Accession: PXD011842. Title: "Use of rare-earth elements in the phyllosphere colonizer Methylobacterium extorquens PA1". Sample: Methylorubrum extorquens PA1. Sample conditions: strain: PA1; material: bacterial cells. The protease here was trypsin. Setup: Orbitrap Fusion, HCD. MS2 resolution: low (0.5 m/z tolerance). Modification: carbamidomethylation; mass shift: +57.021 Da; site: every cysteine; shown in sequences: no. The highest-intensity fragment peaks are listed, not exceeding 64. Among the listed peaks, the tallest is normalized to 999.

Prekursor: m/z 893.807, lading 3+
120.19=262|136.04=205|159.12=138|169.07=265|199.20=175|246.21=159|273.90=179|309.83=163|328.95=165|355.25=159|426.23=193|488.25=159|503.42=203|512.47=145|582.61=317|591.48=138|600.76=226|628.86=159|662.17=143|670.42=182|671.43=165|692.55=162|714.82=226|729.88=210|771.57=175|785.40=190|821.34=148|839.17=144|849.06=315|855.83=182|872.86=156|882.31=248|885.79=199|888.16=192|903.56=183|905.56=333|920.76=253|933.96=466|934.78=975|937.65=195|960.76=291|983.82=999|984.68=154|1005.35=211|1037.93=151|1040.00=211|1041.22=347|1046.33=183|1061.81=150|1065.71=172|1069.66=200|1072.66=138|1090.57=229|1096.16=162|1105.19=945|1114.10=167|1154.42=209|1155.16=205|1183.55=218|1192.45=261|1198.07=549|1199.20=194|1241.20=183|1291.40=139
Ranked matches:
1. VGESVEIVGIRPTTTTTVTGVEMFR, 0.99
Matched intensity: 27%; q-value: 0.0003; Stretches of unproven order: V1-E3, V5-I7, R11-T16, T17-V21, E22-R25
Fragment annotation: y4 at 582.61; b7 at 714.82; b16^2+ at 821.34; y15^2+ at 849.06; precursor-18^3+ at 888.16; y16^2+ at 905.56; y8-18 at 920.76; y17^2+ at 933.96; b10 or y18^2+ at 983.82; y9 at 1040.00; y21^2+ at 1154.42; y22^2+ at 1198.07